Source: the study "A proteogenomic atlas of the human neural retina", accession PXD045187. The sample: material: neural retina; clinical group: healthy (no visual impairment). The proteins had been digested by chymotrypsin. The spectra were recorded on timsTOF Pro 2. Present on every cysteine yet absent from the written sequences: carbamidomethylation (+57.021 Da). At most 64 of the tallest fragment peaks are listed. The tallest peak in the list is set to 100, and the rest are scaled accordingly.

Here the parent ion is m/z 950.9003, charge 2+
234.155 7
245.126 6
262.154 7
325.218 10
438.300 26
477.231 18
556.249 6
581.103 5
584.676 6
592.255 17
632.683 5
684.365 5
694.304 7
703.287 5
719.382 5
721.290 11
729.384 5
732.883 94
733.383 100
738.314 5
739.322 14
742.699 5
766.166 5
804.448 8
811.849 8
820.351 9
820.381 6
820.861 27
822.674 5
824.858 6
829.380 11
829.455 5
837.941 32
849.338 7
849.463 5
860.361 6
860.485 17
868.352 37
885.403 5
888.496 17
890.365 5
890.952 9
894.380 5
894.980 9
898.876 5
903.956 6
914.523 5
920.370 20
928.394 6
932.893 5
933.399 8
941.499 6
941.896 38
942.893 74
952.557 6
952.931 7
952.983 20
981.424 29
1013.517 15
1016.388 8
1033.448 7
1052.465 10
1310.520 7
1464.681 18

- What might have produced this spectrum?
  NFNTDEQALEDHFSSF
P(correct): 0.99

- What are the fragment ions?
  b_5 592.26 | b_6-H2O 703.29 | b_6 721.29 | y_6 739.32 | y_14-NH3 2+ 811.85 | y_14 2+ 820.35 | b_14 2+ 824.86 | b_7 849.34 | y_7 868.35 | y_15-NH3 2+ 885.40 | b_8 920.37 | prec-H2O 2+ 941.90 | y_8 981.42 | b_9 1033.45 | y_9 1052.47